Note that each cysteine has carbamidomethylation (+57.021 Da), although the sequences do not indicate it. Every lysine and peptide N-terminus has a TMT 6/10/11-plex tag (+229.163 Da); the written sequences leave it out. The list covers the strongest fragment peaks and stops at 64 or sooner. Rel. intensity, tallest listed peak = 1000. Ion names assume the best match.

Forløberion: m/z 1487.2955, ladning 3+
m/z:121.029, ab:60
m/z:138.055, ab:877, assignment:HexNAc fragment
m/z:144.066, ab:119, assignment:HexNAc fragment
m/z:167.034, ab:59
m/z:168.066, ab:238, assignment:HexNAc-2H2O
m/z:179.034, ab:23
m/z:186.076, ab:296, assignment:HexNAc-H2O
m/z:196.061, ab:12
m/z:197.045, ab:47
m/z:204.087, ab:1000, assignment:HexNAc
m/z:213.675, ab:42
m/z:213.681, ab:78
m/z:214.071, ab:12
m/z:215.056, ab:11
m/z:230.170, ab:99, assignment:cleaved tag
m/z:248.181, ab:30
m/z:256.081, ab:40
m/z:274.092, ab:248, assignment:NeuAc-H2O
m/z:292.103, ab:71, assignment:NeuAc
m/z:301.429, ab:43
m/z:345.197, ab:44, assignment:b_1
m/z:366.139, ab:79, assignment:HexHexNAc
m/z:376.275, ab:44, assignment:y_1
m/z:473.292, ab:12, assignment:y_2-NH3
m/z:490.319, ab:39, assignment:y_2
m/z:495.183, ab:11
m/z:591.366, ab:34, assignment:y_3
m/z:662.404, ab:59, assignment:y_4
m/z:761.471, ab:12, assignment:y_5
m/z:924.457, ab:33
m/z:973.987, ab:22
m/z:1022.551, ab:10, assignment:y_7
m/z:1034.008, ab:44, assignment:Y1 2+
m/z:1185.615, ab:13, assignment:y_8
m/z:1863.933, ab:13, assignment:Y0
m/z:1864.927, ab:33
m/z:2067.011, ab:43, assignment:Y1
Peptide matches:
1) DYGNYTCVATNK carrying about 2596 Da of N-glycan of unsettled composition, probability 90%
Observed mass: 4458.865 Da

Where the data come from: Species sampled: Mus musculus. The sample: run type: fraction series; material: hippocampus; time: 12 months of age; extract: RIPA-insoluble fraction (8 M urea, 2% SDS); tmt mix: wild type and N40K transgenic; fraction: 33. The protein sample was treated with trypsin for digestion. The instrument in this experiment was Q Exactive HF; ions were fragmented by HCD.